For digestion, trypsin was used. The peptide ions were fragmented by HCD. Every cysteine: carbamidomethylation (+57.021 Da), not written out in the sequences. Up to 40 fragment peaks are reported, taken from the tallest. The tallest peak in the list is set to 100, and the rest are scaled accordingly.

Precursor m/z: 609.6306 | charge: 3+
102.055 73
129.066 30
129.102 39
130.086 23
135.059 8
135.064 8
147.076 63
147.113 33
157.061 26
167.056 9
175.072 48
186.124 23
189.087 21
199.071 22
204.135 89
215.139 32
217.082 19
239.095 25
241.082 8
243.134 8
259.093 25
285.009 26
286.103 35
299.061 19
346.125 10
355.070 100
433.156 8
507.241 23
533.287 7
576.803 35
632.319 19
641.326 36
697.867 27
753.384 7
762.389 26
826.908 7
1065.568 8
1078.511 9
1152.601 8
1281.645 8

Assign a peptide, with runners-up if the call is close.
#1 SSEEIESAFRALSSEGK [99%]

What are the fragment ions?
immonium E: 102.055
y1-H2O: 129.102
y1-NH3: 130.086
a2: 147.076
y1: 147.113
b2-H2O: 157.061
b2: 175.072
y2-H2O: 186.124
internal SE-CO: 189.087
internal SE-H2O: 199.071
y2: 204.135
internal EI-CO: 215.139
internal SE: 217.082
internal EE-H2O: 241.082
internal EI: 243.134
internal EE: 259.093
b3-H2O: 286.103
internal SEE: 346.125
b4: 433.156
y5: 507.241
y10++: 533.287
y11++: 576.803
y12-H2O++: 632.319
y12++: 641.326
y13++: 697.867
y14-H2O++: 753.384
y14++: 762.389
y15++: 826.908
y10: 1065.568
y11: 1152.601
y12: 1281.645

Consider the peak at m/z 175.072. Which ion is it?
You are looking at b2 at m/z 175.072, which corresponds to the first 2 residues (SS), charge 1+.

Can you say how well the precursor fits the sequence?
The calculated m/z equals 609.6304; accordingly, the error equals +0.3 ppm.